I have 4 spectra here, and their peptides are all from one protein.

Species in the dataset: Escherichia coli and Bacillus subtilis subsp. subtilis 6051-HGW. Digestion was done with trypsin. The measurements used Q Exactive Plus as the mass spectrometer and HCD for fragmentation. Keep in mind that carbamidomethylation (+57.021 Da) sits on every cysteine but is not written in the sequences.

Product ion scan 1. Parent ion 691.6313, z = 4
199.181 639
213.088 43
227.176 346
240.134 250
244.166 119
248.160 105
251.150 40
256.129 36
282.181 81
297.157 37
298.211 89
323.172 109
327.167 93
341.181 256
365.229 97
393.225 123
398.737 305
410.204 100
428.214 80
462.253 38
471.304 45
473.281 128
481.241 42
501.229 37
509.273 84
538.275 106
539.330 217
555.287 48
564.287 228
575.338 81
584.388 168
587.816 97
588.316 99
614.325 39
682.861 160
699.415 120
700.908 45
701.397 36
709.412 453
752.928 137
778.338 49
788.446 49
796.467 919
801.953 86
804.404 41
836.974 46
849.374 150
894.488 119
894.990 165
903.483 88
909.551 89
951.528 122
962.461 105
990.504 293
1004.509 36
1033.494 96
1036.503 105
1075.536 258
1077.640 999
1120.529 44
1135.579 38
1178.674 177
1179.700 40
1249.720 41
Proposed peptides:
  IIAYNKDGEAIASPAATPALPDIARPK, 0.99
Matched peaks:
a2: 199.181
PD internal: 213.088
b2: 227.176
PAA internal: 240.134
y2: 244.166
ASP internal: 256.129
PAL internal: 282.181
b3: 298.211
ASPA internal: 327.167
PAAT internal: 341.181
y7^2: 398.737
y4: 471.304
y14^3: 473.281
PAATPA internal: 509.273
b10^2: 538.275
y10^2: 539.330
y5: 584.388
y6: 699.415
y14^2: 709.412
y15^2: 752.928
y16^2: 788.446
y7: 796.467
y8: 909.551
b9: 1004.509
b10: 1075.536
y10: 1077.640
y12: 1249.720

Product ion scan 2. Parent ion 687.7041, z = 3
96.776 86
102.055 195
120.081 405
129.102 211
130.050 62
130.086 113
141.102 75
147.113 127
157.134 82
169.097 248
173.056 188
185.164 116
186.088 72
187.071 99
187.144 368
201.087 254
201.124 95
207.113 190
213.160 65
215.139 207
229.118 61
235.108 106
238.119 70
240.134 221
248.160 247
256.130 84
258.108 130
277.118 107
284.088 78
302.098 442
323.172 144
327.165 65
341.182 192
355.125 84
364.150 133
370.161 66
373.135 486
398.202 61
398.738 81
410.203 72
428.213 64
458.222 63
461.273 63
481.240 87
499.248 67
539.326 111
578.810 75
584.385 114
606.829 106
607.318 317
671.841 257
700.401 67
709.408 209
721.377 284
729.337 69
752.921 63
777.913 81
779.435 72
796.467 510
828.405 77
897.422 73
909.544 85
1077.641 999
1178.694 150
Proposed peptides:
  DGEAIASPAATPALPDIARPK, 0.99
Matched peaks:
E immonium: 102.055
y1-18: 129.102
y1-17: 130.086
y1: 147.113
b2: 173.056
ASP-18 internal: 238.119
PAA internal: 240.134
ASP internal: 256.130
GEA internal: 258.108
b3-18: 284.088
b3: 302.098
ASPA internal: 327.165
PAAT internal: 341.182
b4-18: 355.125
b4: 373.135
y7^2: 398.738
y10^2: 539.326
y5: 584.385
y14-18^2: 700.401
y14^2: 709.408
y15^2: 752.921
y7-17: 779.435
y7: 796.467
y8: 909.544
y10: 1077.641
y11: 1178.694

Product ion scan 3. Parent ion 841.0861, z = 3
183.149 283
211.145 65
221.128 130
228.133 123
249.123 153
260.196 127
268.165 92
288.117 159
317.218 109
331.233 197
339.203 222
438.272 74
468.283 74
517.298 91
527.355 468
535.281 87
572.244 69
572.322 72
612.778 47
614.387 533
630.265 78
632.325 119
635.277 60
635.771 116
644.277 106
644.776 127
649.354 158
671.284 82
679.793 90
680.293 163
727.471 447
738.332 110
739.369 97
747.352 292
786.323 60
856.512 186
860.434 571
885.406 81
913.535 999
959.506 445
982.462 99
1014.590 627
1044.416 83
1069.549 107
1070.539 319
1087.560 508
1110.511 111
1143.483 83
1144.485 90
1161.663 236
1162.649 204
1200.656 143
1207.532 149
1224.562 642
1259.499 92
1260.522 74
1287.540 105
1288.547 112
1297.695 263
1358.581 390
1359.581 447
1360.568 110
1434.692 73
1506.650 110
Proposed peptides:
  KVQYGYNEAGNPIQVIDDAEGLK, 0.90
Matched peaks:
b2-17: 211.145
y2: 260.196
y3: 317.218
b3-17: 339.203
PIQV internal: 438.272
y5: 517.298
y10-18^2: 535.281
b11^2: 612.778
y6: 632.325
y12^2: 649.354
b6: 739.369
y7: 747.352
y8: 860.434
y9: 959.506
b8: 982.462
y10-18: 1069.549
y10-17: 1070.539
y10: 1087.560
b10: 1110.511
y11: 1200.656
b11-17: 1207.532
b11: 1224.562
y12: 1297.695
b13: 1434.692
Apparently also in the isolation window: VGAQNMHFEESGAFTGEISPVALK, 3+, precursor 840.41. Ions: b3 228.133, y3 331.233, y5 527.355, y6 614.387, y7 727.471, b7 738.332, y8 856.512, b8 885.406, y9 913.535, b10 1143.483, b12 1287.540, b13 1358.581

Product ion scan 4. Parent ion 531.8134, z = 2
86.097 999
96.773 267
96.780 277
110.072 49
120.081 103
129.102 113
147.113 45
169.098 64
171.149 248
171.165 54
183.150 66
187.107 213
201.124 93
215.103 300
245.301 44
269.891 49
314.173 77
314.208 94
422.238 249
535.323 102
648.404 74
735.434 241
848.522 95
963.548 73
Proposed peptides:
  VDISILFQK, 0.99
Matched peaks:
L/I immonium: 86.097
F immonium: 120.081
y1-18: 129.102
y1: 147.113
a2: 187.107
IS internal: 201.124
b2: 215.103
ISI internal: 314.208
y3: 422.238
y4: 535.323
y5: 648.404
y6: 735.434
y7: 848.522
y8: 963.548

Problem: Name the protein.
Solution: tRNA nuclease WapA (wapA, Q07833, Bacillus subtilis).